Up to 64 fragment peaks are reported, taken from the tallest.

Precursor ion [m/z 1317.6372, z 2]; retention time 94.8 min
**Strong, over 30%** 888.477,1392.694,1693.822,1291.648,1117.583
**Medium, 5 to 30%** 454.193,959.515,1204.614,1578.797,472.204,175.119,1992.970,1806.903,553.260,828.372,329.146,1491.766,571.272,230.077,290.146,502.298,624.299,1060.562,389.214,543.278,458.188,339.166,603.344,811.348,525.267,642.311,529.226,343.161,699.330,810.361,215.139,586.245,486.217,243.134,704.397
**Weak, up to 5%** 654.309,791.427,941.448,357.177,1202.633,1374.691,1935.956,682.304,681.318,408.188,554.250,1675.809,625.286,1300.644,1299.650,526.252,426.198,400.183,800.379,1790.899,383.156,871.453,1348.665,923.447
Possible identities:
#1 EINDVAGEIDSVTSSGTAPSTTLVDR (99%)
Mods: none; Precursor mass error: -2.6 ppm; Protein's organism: Mus musculus; Precursor neutral mass: 2633.260 Da; Stretches of unproven order: E1-I2
Assignments:
- 175.119: y1
- 215.139: a2
- 230.077: internal ND
- 243.134: b2
- 290.146: y2
- 329.146: internal NDV
- 339.166: b3-H2O
- 343.161: internal IND
- 357.177: b3
- 389.214: y3
- 400.183: internal NDVA
- 454.193: b4-H2O
- 472.204: b4
- 502.298: y4
- 543.278: a5
- 553.260: b5-H2O
- 554.250: b5-NH3
- 571.272: b5
- 603.344: y5
- 624.299: b6-H2O
- 625.286: b6-NH3
- 642.311: b6
- 681.318: b7-H2O
- 682.304: b7-NH3
- 699.330: b7
- 704.397: y6
- 791.427: y7
- 800.379: a8
- 810.361: b8-H2O
- 811.348: b8-NH3
- 828.372: b8
- 871.453: y8-NH3
- 888.477: y8
- 923.447: b9-H2O
- 941.448: b9
- 959.515: y9
- 1060.562: y10
- 1117.583: y11
- 1204.614: y12
- 1291.648: y13
- 1374.691: y14-H2O
- 1392.694: y14
- 1491.766: y15
- 1578.797: y16
- 1675.809: y17-H2O
- 1693.822: y17
- 1806.903: y18
- 1935.956: y19
- 1992.970: y20

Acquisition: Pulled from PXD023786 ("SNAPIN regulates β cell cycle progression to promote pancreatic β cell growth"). Taxon: Mus musculus. Recorded for this sample: strain: Min6; material: pancreatic beta cell line cells; treatment: anti-Flag pull-down; extract: Flag immunoprecipitation eluate. The proteins had been digested by trypsin. Spectra were recorded on Orbitrap Fusion Lumos using HCD fragmentation.